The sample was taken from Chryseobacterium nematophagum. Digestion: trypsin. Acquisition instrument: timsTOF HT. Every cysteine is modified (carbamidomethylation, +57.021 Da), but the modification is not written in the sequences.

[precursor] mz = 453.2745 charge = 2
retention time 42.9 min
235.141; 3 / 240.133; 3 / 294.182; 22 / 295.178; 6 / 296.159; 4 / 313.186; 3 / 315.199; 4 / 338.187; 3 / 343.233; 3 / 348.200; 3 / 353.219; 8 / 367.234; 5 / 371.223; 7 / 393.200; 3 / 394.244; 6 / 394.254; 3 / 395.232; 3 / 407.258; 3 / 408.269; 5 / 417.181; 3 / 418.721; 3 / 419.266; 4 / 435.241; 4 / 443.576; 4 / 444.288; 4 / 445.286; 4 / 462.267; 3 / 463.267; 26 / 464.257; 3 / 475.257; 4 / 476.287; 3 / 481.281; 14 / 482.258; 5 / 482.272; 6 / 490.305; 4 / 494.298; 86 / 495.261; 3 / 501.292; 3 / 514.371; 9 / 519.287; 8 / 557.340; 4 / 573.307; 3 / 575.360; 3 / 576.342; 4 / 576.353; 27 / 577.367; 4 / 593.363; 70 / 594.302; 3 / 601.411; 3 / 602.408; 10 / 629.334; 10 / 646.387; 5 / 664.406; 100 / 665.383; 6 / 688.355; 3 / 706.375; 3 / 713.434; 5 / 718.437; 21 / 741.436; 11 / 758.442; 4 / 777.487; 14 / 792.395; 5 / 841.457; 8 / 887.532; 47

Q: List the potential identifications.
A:
- QLAVSLFK (0.99)

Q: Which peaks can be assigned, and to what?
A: y2 = 294.182, b3-H2O = 295.178, b3-NH3 = 296.159, b3 = 313.186, b4-H2O = 394.244, b4-NH3 = 395.232, y3 = 407.258, y4-H2O = 476.287, b5-H2O = 481.281, b5-NH3 = 482.258, y4 = 494.298, y5-H2O = 575.360, y5-NH3 = 576.342, y5 = 593.363, y6-H2O = 646.387, y6 = 664.406, b7-H2O = 741.436, y7 = 777.487

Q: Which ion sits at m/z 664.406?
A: m/z 664.406: y6, the last 6 residues (AVSLFK), charge 1+.

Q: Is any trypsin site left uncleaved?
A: It has none.

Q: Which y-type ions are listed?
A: y2, y3, y4, y5, y6 and y7.

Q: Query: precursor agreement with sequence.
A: The calculated m/z is 453.2764, so the error is -4.1 ppm.